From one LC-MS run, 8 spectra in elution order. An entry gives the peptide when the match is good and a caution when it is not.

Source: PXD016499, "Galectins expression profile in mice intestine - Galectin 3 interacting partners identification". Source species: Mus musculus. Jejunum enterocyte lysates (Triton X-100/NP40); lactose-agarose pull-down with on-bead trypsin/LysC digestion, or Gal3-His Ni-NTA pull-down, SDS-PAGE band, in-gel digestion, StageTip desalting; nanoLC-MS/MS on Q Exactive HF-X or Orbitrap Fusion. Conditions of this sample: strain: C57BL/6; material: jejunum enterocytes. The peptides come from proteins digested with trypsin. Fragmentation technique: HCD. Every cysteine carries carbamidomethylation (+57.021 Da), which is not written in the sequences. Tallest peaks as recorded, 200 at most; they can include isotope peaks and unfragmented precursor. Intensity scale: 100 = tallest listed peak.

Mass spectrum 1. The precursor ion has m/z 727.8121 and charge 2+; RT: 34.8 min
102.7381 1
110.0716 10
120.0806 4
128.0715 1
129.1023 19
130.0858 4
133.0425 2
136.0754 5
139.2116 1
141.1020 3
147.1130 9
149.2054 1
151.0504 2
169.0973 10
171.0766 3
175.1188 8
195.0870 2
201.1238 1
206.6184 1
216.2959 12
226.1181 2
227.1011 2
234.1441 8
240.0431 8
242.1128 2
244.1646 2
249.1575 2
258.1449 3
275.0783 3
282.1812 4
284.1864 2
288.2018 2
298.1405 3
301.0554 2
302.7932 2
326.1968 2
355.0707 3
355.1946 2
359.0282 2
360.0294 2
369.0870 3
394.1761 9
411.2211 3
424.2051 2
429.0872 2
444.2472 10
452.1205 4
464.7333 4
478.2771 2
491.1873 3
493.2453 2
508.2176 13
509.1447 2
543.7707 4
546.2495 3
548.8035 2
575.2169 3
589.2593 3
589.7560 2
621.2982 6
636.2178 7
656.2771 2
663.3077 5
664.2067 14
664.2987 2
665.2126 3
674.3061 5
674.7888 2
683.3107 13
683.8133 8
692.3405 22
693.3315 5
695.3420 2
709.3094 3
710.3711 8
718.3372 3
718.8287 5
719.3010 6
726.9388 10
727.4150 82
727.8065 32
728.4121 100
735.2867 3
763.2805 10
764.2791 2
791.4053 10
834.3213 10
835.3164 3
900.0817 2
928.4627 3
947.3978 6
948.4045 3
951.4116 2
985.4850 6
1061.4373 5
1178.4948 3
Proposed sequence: CGETGHVAINCSK with a sodium ion in place of a proton (+21.982 Da); the site is not settled (prob. 0.90)
Protein match: CCHC-type zinc finger nucleic acid binding protein (Cnbp, P53996)
Matched peaks: 110.0716 -> Imm-H, 129.1023 -> y(1)-18, 130.0858 -> y(1)-17, 133.0425 -> a(1), 147.1130 -> y(1), 195.0870 -> internal-GH, 234.1441 -> y(2), 275.0783 -> internal-NC, 369.0870 -> b(3), 394.1761 -> y(3), 452.1205 -> b(4)-18, 464.7333 -> y(8)^2+, 491.1873 -> y(4)-17, 493.2453 -> y(9)^2+, 508.2176 -> y(4), 509.1447 -> b(5)-18, 543.7707 -> y(10)^2+, 621.2982 -> y(5), 636.2178 -> a(6), 664.2067 -> b(6), 665.2126 -> b(6) M+1, 692.3405 -> y(6), 719.3010 -> prec-17^2+, 727.8065 -> prec^2+, 735.2867 -> a(7), 763.2805 -> b(7), 764.2791 -> b(7) M+1, 791.4053 -> y(7), 834.3213 -> b(8), 928.4627 -> y(8), 947.3978 -> b(9), 948.4045 -> b(9) M+1, 985.4850 -> y(9), 1061.4373 -> b(10)

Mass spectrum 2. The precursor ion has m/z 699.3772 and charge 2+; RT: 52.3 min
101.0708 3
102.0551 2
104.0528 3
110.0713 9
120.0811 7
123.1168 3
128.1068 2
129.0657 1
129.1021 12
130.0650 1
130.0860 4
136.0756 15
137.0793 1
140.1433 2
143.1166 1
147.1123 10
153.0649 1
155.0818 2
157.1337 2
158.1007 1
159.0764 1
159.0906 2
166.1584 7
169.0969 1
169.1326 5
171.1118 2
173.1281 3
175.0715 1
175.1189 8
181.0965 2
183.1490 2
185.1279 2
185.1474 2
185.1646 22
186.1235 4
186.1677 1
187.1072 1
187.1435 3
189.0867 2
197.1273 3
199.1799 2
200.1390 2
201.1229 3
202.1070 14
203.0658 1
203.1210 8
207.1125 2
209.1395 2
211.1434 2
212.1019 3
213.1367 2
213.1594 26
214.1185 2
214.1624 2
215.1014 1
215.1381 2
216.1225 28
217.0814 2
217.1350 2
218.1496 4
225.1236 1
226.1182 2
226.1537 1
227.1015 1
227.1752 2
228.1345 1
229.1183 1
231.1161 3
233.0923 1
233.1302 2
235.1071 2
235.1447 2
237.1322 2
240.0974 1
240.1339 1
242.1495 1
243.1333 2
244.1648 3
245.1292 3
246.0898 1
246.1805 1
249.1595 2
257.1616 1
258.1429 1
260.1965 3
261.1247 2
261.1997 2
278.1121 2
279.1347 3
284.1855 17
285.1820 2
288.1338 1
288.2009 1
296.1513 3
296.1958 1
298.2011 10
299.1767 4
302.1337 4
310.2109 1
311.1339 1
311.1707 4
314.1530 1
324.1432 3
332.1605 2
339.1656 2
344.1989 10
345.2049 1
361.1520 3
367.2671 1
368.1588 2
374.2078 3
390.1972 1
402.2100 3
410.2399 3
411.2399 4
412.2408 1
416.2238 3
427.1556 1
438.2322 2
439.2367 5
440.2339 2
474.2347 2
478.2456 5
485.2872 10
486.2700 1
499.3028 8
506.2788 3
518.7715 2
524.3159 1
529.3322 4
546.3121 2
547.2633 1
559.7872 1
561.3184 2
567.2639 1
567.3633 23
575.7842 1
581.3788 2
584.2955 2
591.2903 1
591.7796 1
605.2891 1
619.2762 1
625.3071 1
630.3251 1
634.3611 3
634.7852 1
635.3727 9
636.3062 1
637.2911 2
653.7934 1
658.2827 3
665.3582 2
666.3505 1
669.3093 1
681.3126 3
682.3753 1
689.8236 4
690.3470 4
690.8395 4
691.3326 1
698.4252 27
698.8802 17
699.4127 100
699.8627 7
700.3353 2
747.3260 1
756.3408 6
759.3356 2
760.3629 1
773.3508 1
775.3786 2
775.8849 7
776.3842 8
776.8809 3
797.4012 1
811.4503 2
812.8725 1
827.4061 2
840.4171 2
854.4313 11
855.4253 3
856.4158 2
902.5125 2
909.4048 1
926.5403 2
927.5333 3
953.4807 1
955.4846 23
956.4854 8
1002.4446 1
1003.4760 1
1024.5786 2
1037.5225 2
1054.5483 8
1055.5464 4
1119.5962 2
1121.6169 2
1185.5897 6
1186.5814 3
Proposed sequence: VIMVTGDH[+15.9949]PITAK (prob. 0.75)
Matched peaks: 104.0528 -> Imm-M, 110.0713 -> Imm-H, 129.1021 -> y(1)-18, 130.0860 -> y(1)-17, 147.1123 -> y(1), 185.1646 -> a(2), 186.1677 -> a(2) M+1, 200.1390 -> y(2)-18, 201.1229 -> y(2)-17, 213.1594 -> b(2), 214.1624 -> b(2) M+1, 218.1496 -> y(2), 240.1339 -> internal-VTG-18, 258.1429 -> internal-VTG, 314.1530 -> internal-MVT-18, 332.1605 -> internal-MVT, 344.1989 -> b(3), 345.2049 -> b(3) M+1, 427.1556 -> internal-TGDH[+15.9949], 478.2456 -> y(9)^2+, 518.7715 -> y(10)-18^2+, 529.3322 -> y(5), 584.2955 -> y(11)-18^2+, 665.3582 -> y(6)-17, 854.4313 -> y(8), 955.4846 -> y(9), 956.4854 -> y(9) M+1, 1037.5225 -> y(10)-17, 1054.5483 -> y(10), 1055.5464 -> y(10) M+1, 1185.5897 -> y(11)

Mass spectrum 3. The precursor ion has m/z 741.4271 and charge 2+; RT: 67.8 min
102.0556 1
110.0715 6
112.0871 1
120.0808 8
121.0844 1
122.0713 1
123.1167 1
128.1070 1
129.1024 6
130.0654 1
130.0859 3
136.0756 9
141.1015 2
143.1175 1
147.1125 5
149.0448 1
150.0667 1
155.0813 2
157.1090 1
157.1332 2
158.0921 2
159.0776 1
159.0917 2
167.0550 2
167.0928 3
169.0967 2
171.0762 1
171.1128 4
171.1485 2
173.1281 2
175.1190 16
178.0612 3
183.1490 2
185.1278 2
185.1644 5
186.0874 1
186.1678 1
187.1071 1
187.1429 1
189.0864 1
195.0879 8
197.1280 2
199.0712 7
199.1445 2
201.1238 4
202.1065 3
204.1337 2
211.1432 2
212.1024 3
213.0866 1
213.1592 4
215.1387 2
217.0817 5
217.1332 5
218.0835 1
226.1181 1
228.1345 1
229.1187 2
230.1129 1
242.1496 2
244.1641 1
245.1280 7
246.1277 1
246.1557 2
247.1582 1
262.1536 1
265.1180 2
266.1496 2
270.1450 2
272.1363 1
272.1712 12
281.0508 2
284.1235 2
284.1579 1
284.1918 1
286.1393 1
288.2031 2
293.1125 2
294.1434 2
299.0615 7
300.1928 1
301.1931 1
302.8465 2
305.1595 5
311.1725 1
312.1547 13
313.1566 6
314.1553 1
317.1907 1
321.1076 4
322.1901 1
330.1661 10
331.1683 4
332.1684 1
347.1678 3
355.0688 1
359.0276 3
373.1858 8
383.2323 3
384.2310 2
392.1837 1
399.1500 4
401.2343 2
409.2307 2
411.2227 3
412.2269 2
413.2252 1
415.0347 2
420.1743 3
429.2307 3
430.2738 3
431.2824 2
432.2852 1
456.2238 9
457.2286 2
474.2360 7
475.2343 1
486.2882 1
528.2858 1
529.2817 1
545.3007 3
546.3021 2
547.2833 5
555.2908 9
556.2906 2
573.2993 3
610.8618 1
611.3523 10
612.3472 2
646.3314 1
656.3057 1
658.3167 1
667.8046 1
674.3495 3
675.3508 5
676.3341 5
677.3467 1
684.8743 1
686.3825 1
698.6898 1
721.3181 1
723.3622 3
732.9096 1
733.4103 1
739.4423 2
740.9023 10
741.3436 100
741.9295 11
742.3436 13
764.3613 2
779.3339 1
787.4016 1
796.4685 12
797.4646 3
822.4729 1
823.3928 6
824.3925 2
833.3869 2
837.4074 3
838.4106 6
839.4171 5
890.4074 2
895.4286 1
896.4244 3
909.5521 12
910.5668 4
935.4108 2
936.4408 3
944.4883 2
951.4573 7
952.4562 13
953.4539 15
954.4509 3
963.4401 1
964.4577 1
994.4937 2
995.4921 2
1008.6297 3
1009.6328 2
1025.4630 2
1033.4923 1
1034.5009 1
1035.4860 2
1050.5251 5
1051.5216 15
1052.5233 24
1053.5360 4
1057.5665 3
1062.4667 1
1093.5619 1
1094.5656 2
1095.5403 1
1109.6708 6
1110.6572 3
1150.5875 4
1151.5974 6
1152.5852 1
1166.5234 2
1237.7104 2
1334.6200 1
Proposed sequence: [+26.0157]-FAQTVIGKPIEPR (prob. 0.85)
Monoisotopic mass: 1480.8402 Da
Mass error: -0.4 ppm
Matched intensity: 20%
Bond coverage: 9 of 12
Protein match: Peroxisomal bifunctional enzyme (Ehhadh, Q9DBM2)
Order taken from the database: F1-A2, P9-E11
Matched peaks: 102.0556 -> Imm-E, 112.0871 -> Imm-R-17, 120.0808 -> Imm-F, 121.0844 -> Imm-F M+1, 157.1090 -> y(1)-18, 158.0921 -> y(1)-17, 175.1190 -> y(1), 217.1332 -> a(2), 245.1280 -> b(2), 272.1712 -> y(2), 373.1858 -> b(3), 456.2238 -> b(4)-18, 457.2286 -> b(4)-18 M+1, 474.2360 -> b(4), 555.2908 -> b(5)-18, 556.2906 -> b(5)-18 M+1, 573.2993 -> b(5), 610.8618 -> y(11)-17^2+, 611.3523 -> y(5), 686.3825 -> b(6), 732.9096 -> prec-17^2+, 733.4103 -> prec-17^2+ M+1, 739.4423 -> y(6), 796.4685 -> y(7), 797.4646 -> y(7) M+1, 909.5521 -> y(8), 1008.6297 -> y(9), 1009.6328 -> y(9) M+1, 1109.6708 -> y(10), 1237.7104 -> y(11)

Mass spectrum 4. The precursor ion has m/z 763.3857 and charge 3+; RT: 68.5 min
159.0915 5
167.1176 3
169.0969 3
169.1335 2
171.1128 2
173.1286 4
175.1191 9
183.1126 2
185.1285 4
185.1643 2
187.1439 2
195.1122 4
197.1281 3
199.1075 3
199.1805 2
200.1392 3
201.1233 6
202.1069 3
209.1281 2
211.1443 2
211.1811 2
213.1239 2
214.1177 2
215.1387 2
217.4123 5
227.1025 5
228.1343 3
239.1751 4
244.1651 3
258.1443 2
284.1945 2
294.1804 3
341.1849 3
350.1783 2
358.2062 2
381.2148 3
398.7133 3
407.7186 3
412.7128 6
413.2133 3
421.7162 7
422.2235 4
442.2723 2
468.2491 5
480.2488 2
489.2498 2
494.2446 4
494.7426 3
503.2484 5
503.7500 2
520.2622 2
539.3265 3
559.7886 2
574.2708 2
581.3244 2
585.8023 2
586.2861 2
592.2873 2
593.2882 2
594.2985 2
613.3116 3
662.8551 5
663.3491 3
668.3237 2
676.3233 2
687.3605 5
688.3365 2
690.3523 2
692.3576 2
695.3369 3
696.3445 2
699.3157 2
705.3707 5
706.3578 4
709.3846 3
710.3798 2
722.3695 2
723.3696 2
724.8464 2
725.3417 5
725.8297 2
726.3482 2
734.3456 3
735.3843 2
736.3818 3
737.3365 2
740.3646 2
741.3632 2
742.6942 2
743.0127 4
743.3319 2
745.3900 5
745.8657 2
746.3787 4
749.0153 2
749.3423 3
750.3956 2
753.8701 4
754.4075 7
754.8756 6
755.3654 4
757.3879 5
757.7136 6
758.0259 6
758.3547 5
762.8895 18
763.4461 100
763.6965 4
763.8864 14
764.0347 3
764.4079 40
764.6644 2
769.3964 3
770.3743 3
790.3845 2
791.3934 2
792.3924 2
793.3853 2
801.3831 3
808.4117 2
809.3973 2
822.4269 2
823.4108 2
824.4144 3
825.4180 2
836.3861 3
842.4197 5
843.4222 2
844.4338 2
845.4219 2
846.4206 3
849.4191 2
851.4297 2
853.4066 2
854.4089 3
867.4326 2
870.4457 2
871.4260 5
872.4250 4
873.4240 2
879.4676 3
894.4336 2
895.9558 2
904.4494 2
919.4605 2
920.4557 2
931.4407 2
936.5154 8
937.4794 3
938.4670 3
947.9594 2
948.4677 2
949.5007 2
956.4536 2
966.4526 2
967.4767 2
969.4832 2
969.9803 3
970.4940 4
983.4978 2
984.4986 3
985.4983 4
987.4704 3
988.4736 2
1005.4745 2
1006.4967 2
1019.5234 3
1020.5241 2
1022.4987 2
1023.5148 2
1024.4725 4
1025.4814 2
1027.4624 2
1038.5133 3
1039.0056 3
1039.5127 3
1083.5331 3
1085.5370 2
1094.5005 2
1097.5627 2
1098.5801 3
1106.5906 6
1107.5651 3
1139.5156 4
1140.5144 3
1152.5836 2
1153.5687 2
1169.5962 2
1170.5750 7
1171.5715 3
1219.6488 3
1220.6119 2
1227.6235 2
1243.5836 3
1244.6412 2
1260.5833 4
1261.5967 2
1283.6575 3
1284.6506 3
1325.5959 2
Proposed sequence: [+42.0106]-LGHNQLHYLSM[+15.9949]GGLQISSFK (prob. 0.65)
Matched peaks: 185.1285 -> a(2), 195.1122 -> b(2)-18, 213.1239 -> b(2), 228.1343 -> internal-GGL, 294.1804 -> y(2), 350.1783 -> b(3), 381.2148 -> y(3), 412.7128 -> b(7)-18^2+, 413.2133 -> b(7)-18^2+ M+1, 421.7162 -> b(7)^2+, 468.2491 -> y(4), 494.2446 -> b(8)-18^2+, 494.7426 -> b(8)-18^2+ M+1, 503.2484 -> b(8)^2+, 503.7500 -> b(8)^2+ M+1, 559.7886 -> b(9)^2+, 574.2708 -> b(5)-18, 581.3244 -> y(5), 585.8023 -> y(11)^2+, 592.2873 -> b(5), 668.3237 -> b(11)-17^2+, 687.3605 -> b(6)-18, 688.3365 -> b(6)-17, 692.3576 -> y(6)-17, 705.3707 -> b(6), 709.3846 -> y(6), 724.8464 -> b(13)-18^2+, 725.3417 -> b(13)-17^2+, 757.3879 -> prec-18^3+, 790.3845 -> b(14)^2+, 792.3924 -> y(14)^2+, 824.4144 -> b(7)-18, 825.4180 -> b(7)-18 M+1, 842.4197 -> b(7), 843.4222 -> b(7) M+1, 845.4219 -> b(15)-18^2+, 854.4089 -> b(15)^2+, 904.4494 -> y(16)-17^2+, 936.5154 -> y(9), 969.9803 -> y(17)^2+, 987.4704 -> b(8)-18, 988.4736 -> b(8)-18 M+1, 1005.4745 -> b(8), 1038.5133 -> y(18)^2+, 1083.5331 -> y(10), 1152.5836 -> y(11)-18, 1153.5687 -> y(11)-17, 1170.5750 -> y(11), 1171.5715 -> y(11) M+1, 1283.6575 -> y(12), 1284.6506 -> y(12) M+1

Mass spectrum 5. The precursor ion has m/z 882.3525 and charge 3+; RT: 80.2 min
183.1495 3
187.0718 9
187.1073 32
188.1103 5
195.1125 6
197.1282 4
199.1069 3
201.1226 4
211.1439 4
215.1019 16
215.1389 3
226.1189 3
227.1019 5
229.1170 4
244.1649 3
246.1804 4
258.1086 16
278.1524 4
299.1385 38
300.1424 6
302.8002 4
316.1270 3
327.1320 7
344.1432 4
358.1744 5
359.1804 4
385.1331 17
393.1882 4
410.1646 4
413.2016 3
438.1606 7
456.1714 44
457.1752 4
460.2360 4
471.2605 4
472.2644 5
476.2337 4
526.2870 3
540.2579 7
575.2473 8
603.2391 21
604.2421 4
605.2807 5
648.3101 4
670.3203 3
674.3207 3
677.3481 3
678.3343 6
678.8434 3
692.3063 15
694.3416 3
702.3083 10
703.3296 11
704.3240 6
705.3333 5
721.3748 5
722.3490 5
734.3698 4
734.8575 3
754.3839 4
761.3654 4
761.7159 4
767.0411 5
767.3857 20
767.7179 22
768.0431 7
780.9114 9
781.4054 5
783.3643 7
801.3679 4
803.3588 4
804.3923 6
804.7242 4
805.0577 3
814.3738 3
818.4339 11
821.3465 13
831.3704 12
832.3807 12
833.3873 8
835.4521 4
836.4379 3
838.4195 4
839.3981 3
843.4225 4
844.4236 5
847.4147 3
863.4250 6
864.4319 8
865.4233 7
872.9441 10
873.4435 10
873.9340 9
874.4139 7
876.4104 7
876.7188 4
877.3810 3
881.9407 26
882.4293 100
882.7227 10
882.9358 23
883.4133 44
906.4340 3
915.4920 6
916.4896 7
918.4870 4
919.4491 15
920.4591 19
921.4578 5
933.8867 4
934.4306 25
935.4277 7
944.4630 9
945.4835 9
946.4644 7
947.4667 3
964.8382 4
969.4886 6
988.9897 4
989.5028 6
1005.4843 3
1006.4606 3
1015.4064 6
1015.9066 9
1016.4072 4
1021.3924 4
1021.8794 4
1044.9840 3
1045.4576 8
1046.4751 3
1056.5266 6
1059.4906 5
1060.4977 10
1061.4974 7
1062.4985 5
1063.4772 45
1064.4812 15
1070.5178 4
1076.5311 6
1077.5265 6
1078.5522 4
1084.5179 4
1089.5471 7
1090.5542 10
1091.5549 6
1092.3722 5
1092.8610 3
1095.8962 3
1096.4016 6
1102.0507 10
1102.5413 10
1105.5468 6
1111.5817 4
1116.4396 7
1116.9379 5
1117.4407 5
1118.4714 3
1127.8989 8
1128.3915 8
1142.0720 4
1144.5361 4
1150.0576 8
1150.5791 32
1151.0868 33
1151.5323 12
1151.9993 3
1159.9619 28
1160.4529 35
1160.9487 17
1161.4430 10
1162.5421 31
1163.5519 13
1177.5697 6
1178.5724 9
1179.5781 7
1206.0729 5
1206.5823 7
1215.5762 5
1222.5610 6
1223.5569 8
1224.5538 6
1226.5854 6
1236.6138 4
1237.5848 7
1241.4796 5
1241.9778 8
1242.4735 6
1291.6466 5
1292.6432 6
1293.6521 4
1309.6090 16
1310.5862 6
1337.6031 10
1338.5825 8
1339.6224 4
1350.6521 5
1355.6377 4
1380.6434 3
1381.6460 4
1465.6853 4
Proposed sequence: no reliable match

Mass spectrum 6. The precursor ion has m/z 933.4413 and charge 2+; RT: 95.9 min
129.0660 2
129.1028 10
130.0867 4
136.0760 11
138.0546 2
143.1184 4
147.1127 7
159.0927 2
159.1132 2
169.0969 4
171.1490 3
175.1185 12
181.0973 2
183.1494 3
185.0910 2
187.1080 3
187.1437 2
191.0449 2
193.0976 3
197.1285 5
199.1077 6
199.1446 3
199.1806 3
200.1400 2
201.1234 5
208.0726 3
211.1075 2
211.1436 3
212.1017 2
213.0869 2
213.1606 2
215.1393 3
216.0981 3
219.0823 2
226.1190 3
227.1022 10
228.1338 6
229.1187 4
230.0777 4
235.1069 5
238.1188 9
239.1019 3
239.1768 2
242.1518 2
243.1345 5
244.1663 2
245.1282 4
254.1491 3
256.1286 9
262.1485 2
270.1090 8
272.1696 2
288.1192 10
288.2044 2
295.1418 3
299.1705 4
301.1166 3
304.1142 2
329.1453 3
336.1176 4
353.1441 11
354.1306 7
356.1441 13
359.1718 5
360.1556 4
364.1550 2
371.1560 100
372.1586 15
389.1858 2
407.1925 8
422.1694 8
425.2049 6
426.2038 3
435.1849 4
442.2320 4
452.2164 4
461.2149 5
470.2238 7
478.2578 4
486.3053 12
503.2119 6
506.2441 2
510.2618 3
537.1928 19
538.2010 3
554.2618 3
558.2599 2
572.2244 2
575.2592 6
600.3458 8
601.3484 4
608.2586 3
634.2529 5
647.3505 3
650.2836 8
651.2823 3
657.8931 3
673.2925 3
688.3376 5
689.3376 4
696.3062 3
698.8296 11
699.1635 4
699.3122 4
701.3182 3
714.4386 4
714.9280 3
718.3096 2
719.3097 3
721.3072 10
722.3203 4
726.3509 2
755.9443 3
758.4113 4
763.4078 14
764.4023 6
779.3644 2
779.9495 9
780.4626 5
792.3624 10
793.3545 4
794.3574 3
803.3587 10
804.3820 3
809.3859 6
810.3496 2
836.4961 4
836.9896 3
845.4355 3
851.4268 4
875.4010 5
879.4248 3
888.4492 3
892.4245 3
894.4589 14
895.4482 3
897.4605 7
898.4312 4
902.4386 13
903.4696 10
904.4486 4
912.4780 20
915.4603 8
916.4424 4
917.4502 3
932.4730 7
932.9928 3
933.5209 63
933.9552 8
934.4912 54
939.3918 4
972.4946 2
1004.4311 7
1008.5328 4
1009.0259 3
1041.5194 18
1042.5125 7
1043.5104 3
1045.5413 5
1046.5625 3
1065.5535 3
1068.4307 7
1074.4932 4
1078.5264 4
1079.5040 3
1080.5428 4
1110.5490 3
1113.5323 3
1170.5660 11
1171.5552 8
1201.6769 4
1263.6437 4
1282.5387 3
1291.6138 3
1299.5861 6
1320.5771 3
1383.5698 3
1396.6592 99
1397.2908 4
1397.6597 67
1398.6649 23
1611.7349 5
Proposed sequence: [+42.0106]-VNDVPEEFMYNPLTR (prob. 0.80)
Matched peaks: 136.0760 -> Imm-Y, 175.1185 -> y(1), 183.1494 -> internal-PL-28, 187.1437 -> internal-LT-28, 197.1285 -> internal-VP, 199.1077 -> internal-PE-28, 211.1436 -> internal-PL, 212.1017 -> internal-NP, 215.1393 -> internal-LT, 227.1022 -> internal-PE, 228.1338 -> a(2), 230.0777 -> internal-ND, 238.1188 -> b(2)-18, 239.1019 -> b(2)-17, 256.1286 -> b(2), 329.1453 -> internal-NDV, 353.1441 -> b(3)-18, 354.1306 -> b(3)-17, 356.1441 -> internal-PEE, 371.1560 -> b(3), 372.1586 -> b(3) M+1, 442.2320 -> a(4), 452.2164 -> b(4)-18, 470.2238 -> b(4), 486.3053 -> y(4), 503.2119 -> internal-PEEF, 600.3458 -> y(5), 601.3484 -> y(5) M+1, 634.2529 -> internal-PEEFM, 698.8296 -> y(11)^2+, 763.4078 -> y(6), 894.4589 -> y(7), 1041.5194 -> y(8), 1170.5660 -> y(9), 1299.5861 -> y(10), 1396.6592 -> y(11), 1397.6597 -> y(11) M+1, 1398.6649 -> y(11) M+2

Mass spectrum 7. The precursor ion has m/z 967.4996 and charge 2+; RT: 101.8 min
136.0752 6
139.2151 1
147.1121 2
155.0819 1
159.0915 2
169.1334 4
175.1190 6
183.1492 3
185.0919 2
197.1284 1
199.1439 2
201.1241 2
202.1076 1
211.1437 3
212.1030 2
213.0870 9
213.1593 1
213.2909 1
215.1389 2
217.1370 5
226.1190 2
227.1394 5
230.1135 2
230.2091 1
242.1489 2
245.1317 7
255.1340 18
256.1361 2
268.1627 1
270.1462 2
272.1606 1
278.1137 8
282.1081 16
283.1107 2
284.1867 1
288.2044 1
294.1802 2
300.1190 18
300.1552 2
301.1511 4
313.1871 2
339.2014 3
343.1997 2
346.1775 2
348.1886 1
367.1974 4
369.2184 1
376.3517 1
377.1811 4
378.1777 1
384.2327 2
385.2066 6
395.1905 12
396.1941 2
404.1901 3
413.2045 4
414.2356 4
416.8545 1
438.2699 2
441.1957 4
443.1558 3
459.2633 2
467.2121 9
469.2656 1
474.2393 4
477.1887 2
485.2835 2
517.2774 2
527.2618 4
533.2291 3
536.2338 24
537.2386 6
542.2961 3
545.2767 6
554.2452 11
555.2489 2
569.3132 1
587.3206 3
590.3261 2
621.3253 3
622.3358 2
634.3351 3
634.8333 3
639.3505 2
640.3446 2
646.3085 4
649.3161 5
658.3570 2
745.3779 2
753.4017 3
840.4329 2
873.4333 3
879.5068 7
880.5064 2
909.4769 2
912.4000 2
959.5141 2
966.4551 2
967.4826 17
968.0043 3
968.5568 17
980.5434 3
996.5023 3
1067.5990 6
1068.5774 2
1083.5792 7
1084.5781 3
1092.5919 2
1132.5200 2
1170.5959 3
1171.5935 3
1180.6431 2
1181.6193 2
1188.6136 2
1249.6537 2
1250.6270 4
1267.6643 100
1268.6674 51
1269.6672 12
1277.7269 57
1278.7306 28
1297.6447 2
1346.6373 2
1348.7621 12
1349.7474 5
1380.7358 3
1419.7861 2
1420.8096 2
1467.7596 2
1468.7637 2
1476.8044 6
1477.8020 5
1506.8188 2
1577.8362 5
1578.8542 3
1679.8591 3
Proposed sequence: [+26.0157]-LDPDSIPSPIQVIENDR (prob. 0.85)
Monoisotopic mass: 1932.9793 Da
Mass error: +2.8 ppm
Matched intensity: 51%
Bond coverage: 12 of 16
Protein match: SEC24 homolog D, COPII coat complex component (Sec24d, Q6NXL1)
Order taken from the database: L1-D2, P3-D4, P9-I10, N15-D16
Matched peaks: 175.1190 -> y(1), 183.1492 -> internal-IP-28, 185.0919 -> internal-PS, 201.1241 -> internal-SI, 211.1437 -> internal-IP, 213.0870 -> internal-DP, 213.1593 -> internal-VI, 227.1394 -> a(2), 242.1489 -> internal-IQ, 255.1340 -> b(2), 256.1361 -> b(2) M+1, 282.1081 -> internal-PDS-18, 283.1107 -> internal-PDS-18 M+1, 300.1190 -> internal-PDS, 339.2014 -> internal-PIQ, 385.2066 -> internal-SIPS, 404.1901 -> y(3), 413.2045 -> internal-PDSI, 438.2699 -> internal-PIQV, 467.2121 -> b(4), 533.2291 -> y(4), 536.2338 -> b(5)-18, 537.2386 -> b(5)-18 M+1, 542.2961 -> y(9)^2+, 554.2452 -> b(5), 555.2489 -> b(5) M+1, 634.3351 -> y(11)^2+, 634.8333 -> y(11)^2+ M+1, 646.3085 -> y(5), 649.3161 -> b(6)-18, 745.3779 -> y(6), 840.4329 -> y(15)^2+, 873.4333 -> y(7), 1083.5792 -> y(9), 1084.5781 -> y(9) M+1, 1170.5959 -> y(10), 1171.5935 -> y(10) M+1, 1249.6537 -> y(11)-18, 1250.6270 -> y(11)-17, 1267.6643 -> y(11), 1268.6674 -> y(11) M+1, 1269.6672 -> y(11) M+2, 1380.7358 -> y(12), 1467.7596 -> y(13), 1468.7637 -> y(13) M+1, 1679.8591 -> y(15)

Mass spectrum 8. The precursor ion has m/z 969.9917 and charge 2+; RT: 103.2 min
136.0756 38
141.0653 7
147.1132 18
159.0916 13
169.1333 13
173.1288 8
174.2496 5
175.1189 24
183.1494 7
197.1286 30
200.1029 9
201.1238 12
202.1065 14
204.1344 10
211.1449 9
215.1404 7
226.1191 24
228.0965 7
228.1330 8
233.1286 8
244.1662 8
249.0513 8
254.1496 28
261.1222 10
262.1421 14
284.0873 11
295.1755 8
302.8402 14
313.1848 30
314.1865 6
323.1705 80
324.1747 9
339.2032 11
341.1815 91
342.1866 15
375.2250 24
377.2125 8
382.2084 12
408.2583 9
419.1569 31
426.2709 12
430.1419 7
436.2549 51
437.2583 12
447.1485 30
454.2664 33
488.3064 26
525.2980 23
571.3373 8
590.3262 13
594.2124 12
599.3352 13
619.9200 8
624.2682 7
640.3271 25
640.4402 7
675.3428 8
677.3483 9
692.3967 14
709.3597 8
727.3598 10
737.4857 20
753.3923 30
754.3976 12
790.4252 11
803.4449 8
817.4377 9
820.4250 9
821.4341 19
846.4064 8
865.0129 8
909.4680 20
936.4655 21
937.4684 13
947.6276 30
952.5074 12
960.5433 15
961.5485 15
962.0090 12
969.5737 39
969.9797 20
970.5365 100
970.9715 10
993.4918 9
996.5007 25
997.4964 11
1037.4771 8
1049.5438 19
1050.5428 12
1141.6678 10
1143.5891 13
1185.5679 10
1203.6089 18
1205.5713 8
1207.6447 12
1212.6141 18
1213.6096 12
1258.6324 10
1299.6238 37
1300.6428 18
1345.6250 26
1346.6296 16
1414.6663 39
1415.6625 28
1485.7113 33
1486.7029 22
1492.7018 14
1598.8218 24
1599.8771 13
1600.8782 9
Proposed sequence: [+26.0157]-LGGSLADSYLDEGFLLDK (prob. 0.90)
Monoisotopic mass: 1937.9622 Da
Mass error: +3.4 ppm
Matched intensity: 46%
Bond coverage: 15 of 17
Protein match: T-complex protein 1 subunit beta (Cct2, P80314)
Order taken from the database: L1-G2, G13-F14
Matched peaks: 136.0756 -> Imm-Y, 147.1132 -> y(1), 169.1333 -> a(2), 173.1288 -> internal-SL-28, 197.1286 -> b(2), 201.1238 -> internal-SL, 254.1496 -> b(3), 262.1421 -> y(2), 313.1848 -> a(4), 314.1865 -> a(4) M+1, 323.1705 -> b(4)-18, 324.1747 -> b(4)-18 M+1, 341.1815 -> b(4), 342.1866 -> b(4) M+1, 375.2250 -> y(3), 426.2709 -> a(5), 436.2549 -> b(5)-18, 437.2583 -> b(5)-18 M+1, 454.2664 -> b(5), 488.3064 -> y(4), 525.2980 -> b(6), 640.3271 -> b(7), 692.3967 -> y(6), 709.3597 -> b(8)-18, 727.3598 -> b(8), 821.4341 -> y(7), 936.4655 -> y(8), 937.4684 -> y(8) M+1, 1049.5438 -> y(9), 1050.5428 -> y(9) M+1, 1212.6141 -> y(10), 1213.6096 -> y(10) M+1, 1299.6238 -> y(11), 1414.6663 -> y(12), 1415.6625 -> y(12) M+1, 1485.7113 -> y(13), 1486.7029 -> y(13) M+1